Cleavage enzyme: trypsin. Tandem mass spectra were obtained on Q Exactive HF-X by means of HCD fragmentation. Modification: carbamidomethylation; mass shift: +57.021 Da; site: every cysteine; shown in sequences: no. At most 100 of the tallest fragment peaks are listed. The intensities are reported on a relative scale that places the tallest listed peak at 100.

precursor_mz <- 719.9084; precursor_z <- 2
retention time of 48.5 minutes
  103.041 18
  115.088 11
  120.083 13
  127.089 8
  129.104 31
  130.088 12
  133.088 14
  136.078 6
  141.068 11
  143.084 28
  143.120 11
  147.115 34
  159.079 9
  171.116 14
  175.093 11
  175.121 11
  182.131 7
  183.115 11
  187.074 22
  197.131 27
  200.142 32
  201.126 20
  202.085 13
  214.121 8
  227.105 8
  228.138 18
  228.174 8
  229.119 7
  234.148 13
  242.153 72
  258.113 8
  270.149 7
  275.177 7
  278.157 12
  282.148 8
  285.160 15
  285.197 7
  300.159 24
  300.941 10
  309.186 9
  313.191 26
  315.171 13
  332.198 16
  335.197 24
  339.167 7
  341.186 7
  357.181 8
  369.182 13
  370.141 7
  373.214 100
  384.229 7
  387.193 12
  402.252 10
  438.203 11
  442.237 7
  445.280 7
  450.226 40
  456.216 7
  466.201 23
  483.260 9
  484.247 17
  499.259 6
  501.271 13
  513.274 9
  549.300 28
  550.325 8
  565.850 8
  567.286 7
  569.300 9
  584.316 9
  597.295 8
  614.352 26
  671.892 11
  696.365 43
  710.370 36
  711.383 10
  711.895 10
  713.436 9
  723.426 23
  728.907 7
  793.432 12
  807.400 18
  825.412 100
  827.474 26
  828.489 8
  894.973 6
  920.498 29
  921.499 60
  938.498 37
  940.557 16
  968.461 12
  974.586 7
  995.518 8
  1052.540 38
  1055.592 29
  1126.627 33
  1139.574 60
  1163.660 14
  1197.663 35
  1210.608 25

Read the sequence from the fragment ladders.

With a charge of 2+, the precursor at m/z 719.9084 amounts to 1437.802 Da as a neutral molecule.

Series: y; read from: C-terminus; start: water plus a proton (19.018):
y1 147.115: +128.097 = K
y3 373.214: +226.099 = a gap that fits E + P (order open)
y4 501.271: +128.057 = Q
y6 713.436: +212.165 = a gap that fits L/I + V (order open)
y7 827.474: +114.038 = N
y8 940.557: +113.083 = L/I
y9 1055.592: +115.035 = D
y10 1126.627: +71.035 = A
y11 1197.663: +71.036 = A
Gap between the last y ion and the whole peptide (MH+): 241.15 = a gap that fits L/I + Q (order open)

Take a proton (1.007) as the start and read the b series from the N-terminus:
b2 143.084: +142.077 = a gap consistent with A + A
b3 242.153: +99.069 = V
b4 313.191: +71.038 = A
b5 384.229: +71.038 = A
b6 499.259: +115.030 = D
b? 1163.660: +664.401 = residues not identified by this step
Step from the last b ion to MH+ less water: 257.14 = a gap that fits E + K, or R + T (order open)

From b 1163.660, y 373.214 and the neutral mass: 97.06 = P
From b 1163.660, y 147.115 and the neutral mass: 129.04 = E

Reading, N- to C-terminus: [142.077 Da]VAADLN[212.165 Da]QPEK (unresolved stretches are given as masses). L stands for leucine or isoleucine, which have the same mass.

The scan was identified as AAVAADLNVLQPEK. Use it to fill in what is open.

AA accounts for the 142.077 gap (calc. 142.074).
VL accounts for the 212.165 gap (calc. 212.152).
Calculated mass 1437.783 Da; observed 1437.802 Da.

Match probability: 0.99
Peak annotations: a2 (115.088), y1-H2O (129.104), y1-NH3 (130.088), b2 (143.084), y1 (147.115), b3 (242.153), int. AAD (258.113), a4 (285.197), b4 (313.191), int. VAAD (357.181), y3 (373.214), b5 (384.229), int. DLNV (442.237), y4-H2O (483.260), y4-NH3 (484.247), b6 (499.259), y4 (501.271), y6 (713.436), y7 (827.474), y8 (940.557), y9 (1055.592), y10 (1126.627), b12 (1163.660), y11 (1197.663)
Likely co-fragmented peptide: ADLSNIEFVDTSK [z=2] - b2 (187.074), y2 (234.148), b3 (300.159), y3 (335.197), b4 (387.193), y4 (450.226), y6 (696.365), y7 (825.412), y8 (938.498), y9 (1052.540), y10 (1139.574)